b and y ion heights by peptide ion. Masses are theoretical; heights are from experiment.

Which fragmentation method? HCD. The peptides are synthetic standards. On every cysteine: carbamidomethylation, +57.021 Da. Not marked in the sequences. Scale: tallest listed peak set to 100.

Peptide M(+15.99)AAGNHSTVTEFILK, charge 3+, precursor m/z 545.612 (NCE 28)
147.113 39 y1
187.144 4 y3++
219.080 40 b2
260.197 32 y2
290.117 9 b3
299.624 12 b6++
343.140 12 b7++
373.281 8 y3
375.723 7 y6++
393.664 4 b8++
461.181 4 b5
520.349 17 y4
558.243 5 b11++
587.827 14 y10++
598.240 4 b6
631.777 8 b12++
649.392 12 y5
673.359 33 y12++
708.878 100 y13++
744.396 37 y14++
750.440 59 y6
849.508 44 y7
885.388 4 b9
950.556 28 y8
1037.588 19 y9
1115.479 4 b11

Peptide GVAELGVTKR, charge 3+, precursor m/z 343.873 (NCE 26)
157.097 22 b2
175.119 8 y1
228.134 2 b3
252.169 2 y4++
280.679 12 y5++
303.214 3 y2
337.221 62 y6++
401.743 18 y7++
404.262 24 y3
428.250 2 b9++
437.261 100 y8++
503.330 11 y4
560.352 84 y5
673.436 63 y6
802.478 4 y7

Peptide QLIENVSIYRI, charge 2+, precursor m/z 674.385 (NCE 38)
132.102 2 y1
242.150 26 b2
288.203 6 y2
355.234 10 b3
451.266 17 y3
564.350 8 y4
608.838 10 b10++
651.382 57 y5
750.451 23 y6
864.494 49 y7
993.536 100 y8
1106.620 68 y9
1219.704 5 y10

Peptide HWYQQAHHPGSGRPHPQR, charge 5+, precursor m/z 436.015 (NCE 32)
175.119 14 y1
200.619 12 y3++
303.178 5 y2
308.137 2 b4++
324.146 28 b2
331.178 2 y9+++
363.528 20 y10+++
400.230 12 y3
409.215 8 y11+++
454.901 6 y12+++
467.752 10 y8++
478.580 4 y13+++
487.209 12 b3
496.263 40 y9++
537.289 3 y4
544.789 100 y10++
547.259 2 b14+++
613.318 25 y11++
615.267 8 b4
634.342 11 y5
681.848 4 y12++
717.367 1 y13++
743.326 2 b5
814.363 3 b6
951.422 3 b7

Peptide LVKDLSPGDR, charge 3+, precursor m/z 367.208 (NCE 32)
175.119 42 y1
213.160 6 b2
222.614 41 y4++
290.146 5 y2
347.167 54 y3
444.220 100 y4
456.282 9 b4
531.252 7 y5
569.366 3 b5
644.336 6 y6
759.363 11 y7

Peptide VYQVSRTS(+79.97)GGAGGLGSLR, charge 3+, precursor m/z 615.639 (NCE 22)
263.139 46 b2
365.714 2 y8++
391.198 18 b3
432.257 9 y4
490.266 6 b4
556.758 3 y12++
558.248 3 b10++
593.766 8 b11++
602.362 3 y6
622.277 4 b12++
634.809 3 y13++
650.788 4 b13++
659.383 11 y7
678.325 32 y14++
707.330 4 b14++
727.859 55 y15++
733.399 3 b6
787.442 1 y9
791.888 100 y16++
834.447 3 b7
844.464 2 y10
873.420 13 y17++

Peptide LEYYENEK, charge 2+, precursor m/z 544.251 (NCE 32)
147.113 4 y1
243.134 71 b2
276.155 5 y2
341.656 2 y5++
390.198 24 y3
406.197 4 b3
423.187 5 y6++
519.241 26 y4
682.304 39 y5
845.368 100 y6
974.410 26 y7

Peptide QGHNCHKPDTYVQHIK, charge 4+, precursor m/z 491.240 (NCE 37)
147.113 55 y1
186.087 6 b2
199.132 6 y3++
260.197 57 y2
312.695 12 y5++
323.146 11 b3
397.256 96 y3
437.189 14 b4
525.314 60 y4
550.790 17 y9++
624.383 100 y5
719.320 5 b12++
734.279 46 b6
787.446 27 y6
888.494 19 y7
1003.521 15 y8
1100.573 15 y9

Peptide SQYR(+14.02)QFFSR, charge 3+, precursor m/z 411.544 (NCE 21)
216.098 13 b2
262.151 3 y2
275.143 1 b4++
339.172 1 b5++
409.219 9 y3
427.735 7 y6++
509.267 100 y7++
556.288 6 y4
573.296 7 y8++
677.337 2 b5
684.346 1 y5

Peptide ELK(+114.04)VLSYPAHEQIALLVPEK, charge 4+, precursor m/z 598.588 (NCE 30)
147.113 10 y1
187.108 2 y3++
243.134 4 b2
276.155 5 y2
373.208 100 y3
472.277 24 y4
482.277 3 y13+++
485.272 10 b3
585.361 19 y5
638.867 12 y11++
674.385 5 y12++
691.359 5 b11++
698.445 26 y6
722.912 65 y13++
755.388 15 b12++
769.482 12 y7
784.456 4 b6
804.443 9 y14++
811.930 7 b13++
847.449 9 b14++
847.959 24 y15++
903.991 6 b15++
904.501 5 y16++
1139.667 4 y10

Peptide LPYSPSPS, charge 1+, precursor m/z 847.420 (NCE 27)
203.103 100 y2
211.144 16 b2
290.135 18 y3
374.207 18 b3
387.187 94 y4
461.239 77 b4
474.219 46 y5
645.324 82 b6
734.336 45 y7

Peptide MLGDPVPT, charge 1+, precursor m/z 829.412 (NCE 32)
217.118 100 y2
245.132 24 b2
302.153 7 b3
316.187 2 y3
413.239 11 y4
417.180 71 b4
514.233 29 b5
613.301 73 b6

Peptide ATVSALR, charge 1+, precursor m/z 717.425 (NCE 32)
173.092 9 b2
175.119 100 y1
272.160 16 b3
288.203 9 y2
359.193 15 b4
359.240 8 y3
430.230 22 b5
543.314 9 b6
545.341 5 y5